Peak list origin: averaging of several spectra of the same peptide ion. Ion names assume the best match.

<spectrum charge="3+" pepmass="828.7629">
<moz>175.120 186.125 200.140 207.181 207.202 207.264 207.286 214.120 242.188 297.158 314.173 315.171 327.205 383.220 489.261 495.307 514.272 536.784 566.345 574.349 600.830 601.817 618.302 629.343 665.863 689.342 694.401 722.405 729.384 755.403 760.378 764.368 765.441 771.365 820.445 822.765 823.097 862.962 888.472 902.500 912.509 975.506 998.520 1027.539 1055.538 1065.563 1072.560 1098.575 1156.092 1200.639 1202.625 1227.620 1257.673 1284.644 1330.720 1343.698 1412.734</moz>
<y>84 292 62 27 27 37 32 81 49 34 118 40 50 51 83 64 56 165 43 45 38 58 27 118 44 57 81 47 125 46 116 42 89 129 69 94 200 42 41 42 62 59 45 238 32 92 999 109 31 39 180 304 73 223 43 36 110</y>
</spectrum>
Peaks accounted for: 175.120 = y1 +R; 489.261 = y4 +GWA; 618.302 = y5 +E; 689.342 = y6 +A; 760.378 = y7 +A; 888.472 = y8 +K; 975.506 = y9 +S; 1072.560 = y10 +P; 536.784 = y10++; 600.830 = y11++ +K; 1257.673 = y12 +G; 629.343 = y12++; 729.384 = y14++ +AE; 495.307 = b5; 566.345 = b6 +A; 694.401 = b7 +Q; 765.441 = b8 +A; 383.220 = b8++; 912.509 = b9 +F; 1027.539 = b10 +D; 514.272 = b10++; 1098.575 = b11 +A; 1227.620 = b12 +E; 1284.644 = b13 +G; 1412.734 = b14 +K; 755.403 = b15++ +P; 862.962 = b17++ +SK; 998.520 = b20++ +AAE; 1055.538 = y10-NH3; 1156.092 = y23-NH3++; 822.765 = p-H2O+++; 823.097 = p-NH3+++; 186.125 = internal GK; 200.140 = internal KA; 297.158 = internal EGK-H2O; 315.171 = internal EGK
Top hit: RGPAIAQAFDAEGKPSKAAEGWAR (confidence 99%)
PTMs: none; Monoisotopic mass: 2483.2670 Da; Share of listed intensity explained: 77%; Order not shown by the fragments: R1-I5, G21-A23

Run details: Organism of origin: Escherichia coli. Peptide fragmentation: HCD.